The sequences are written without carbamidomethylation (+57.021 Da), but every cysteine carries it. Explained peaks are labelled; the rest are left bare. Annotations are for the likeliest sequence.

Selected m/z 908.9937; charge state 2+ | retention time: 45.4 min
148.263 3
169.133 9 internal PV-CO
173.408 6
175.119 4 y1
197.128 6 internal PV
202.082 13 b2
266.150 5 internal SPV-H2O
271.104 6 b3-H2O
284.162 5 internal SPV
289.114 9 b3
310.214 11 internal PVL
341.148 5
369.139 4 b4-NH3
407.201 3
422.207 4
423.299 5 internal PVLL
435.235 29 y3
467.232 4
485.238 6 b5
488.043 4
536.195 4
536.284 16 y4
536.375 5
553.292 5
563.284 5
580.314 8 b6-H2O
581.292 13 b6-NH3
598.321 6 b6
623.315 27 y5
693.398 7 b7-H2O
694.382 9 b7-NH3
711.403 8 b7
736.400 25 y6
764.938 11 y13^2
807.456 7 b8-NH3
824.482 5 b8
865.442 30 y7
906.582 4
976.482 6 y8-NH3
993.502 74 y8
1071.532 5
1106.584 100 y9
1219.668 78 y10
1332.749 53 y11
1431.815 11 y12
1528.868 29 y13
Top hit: SNSPVLLLQELSTPYR (secure, 99%)
Chemical formula: C81H133N21O26
Calculated monoisotopic mass: 1815.9731 Da
Precursor error: -0.1 ppm
Matched intensity: 92%
Backbone bonds with an ion: 13 of 15
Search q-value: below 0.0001
Neutral mass: 1815.973 Da
Order not shown by the fragments: S1-N2, P14-Y15

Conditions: Sample source (organism): Ferrimicrobium acidiphilum DSM 19497. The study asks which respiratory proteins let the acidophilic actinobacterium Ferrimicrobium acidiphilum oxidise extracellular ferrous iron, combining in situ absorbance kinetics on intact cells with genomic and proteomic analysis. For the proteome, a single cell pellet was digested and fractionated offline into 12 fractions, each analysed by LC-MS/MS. Sample details: strain: DSM 19497; material: cells. The proteins were cleaved with trypsin. Data were collected with HCD fragmentation on Orbitrap Fusion.